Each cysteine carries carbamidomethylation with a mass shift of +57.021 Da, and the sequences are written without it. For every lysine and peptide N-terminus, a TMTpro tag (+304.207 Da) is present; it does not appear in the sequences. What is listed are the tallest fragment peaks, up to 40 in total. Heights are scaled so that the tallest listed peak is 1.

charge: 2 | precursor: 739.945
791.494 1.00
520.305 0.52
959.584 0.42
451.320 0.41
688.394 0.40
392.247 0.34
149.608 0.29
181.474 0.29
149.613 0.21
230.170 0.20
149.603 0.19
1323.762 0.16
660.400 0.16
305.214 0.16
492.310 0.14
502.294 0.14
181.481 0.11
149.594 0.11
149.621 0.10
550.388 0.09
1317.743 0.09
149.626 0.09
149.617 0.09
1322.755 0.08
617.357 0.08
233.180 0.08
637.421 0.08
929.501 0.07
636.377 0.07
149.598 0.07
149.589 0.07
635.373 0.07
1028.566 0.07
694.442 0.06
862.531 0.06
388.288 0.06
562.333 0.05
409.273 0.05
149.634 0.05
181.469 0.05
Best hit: SQPAPGSVK - 0.99
Calculated monoisotopic mass: 1477.8750 Da
Matched intensity: 62%
Bonds covered: 8 of 8
Observed mass: 1477.875 Da
Cleavage: one end was not made by the enzyme
Order taken from the database: none
Peak annotations:
- y1, 451.320
- y2, 550.388
- y3, 637.421
- y4, 694.442
- y5, 791.494
- y6, 862.531
- y7, 959.584
- b1, 392.247
- b2, 520.305
- b3, 617.357
- b4, 688.394
- b7, 929.501
- b8, 1028.566
- b2-H2O, 502.294
- a2, 492.310
- a4, 660.400
- whole tag, 305.214

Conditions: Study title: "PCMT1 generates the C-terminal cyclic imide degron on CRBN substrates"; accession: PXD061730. Organisms in this study: Homo sapiens and Mus musculus. Sample details: run type: fraction series; material: hippocampus; tmt channels: wild type and Crbn knockout mice (4 each); fraction: 10. The proteins had been digested by trypsin. Acquired on Orbitrap Eclipse with HCD.